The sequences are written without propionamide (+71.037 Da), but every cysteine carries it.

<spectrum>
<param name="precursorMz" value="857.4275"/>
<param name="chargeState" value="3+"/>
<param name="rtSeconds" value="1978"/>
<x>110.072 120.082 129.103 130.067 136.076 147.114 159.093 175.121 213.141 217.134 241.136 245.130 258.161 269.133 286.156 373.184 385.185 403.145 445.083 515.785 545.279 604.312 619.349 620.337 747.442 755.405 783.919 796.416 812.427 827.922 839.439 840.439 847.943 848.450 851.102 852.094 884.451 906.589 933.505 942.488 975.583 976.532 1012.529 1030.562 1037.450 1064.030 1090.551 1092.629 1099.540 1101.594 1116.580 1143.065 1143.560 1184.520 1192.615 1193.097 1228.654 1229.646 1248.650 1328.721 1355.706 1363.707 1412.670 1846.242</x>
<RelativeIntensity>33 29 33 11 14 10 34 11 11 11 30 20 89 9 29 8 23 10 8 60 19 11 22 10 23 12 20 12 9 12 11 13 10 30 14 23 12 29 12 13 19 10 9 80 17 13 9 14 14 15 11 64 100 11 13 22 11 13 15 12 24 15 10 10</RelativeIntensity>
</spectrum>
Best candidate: WVSADELDKYDFAPADKPFVEK, 99%
PTMs: none; Intensity explained: 57%; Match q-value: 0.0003; Source protein: 8-oxo-dGTP diphosphatase (SAMN02745219_00396, A0A1M6BD34); Protein positions: 101-122; Measured neutral mass: 2569.261 Da
Explained peaks:
1143.560	y20²⁺ iso1
258.161	a2
1030.562	y9
1143.065	y20²⁺
515.785	y9²⁺
159.093	immonium W
129.103	y1-H2O
120.082	immonium F
286.156	b2
747.442	y6
619.349	y5
245.130	internal-PF
1248.650	y11
1101.594	y10
1363.707	y12
1099.540	y19²⁺
136.076	immonium Y
1192.615	y21²⁺
1064.030	y18²⁺
933.505	y8
827.922	y14²⁺
130.067	y2-NH3²⁺
217.134	internal-PF-CO
147.114	y1
1090.551	y19-H2O²⁺
1012.529	y9-H2O
373.184	b3

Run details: Sample origin: Desulfofundulus sp. TPOSR. Recorded for this sample: strain: TPOSR (DSM 110707); genome: GCF_011393055.1; material: cells; treatment: lactate (20 mM) as electron donor; time: mid-exponential phase. Proteolytic enzyme: trypsin. MS/MS on Orbitrap Exploris 480, fragmentation by HCD.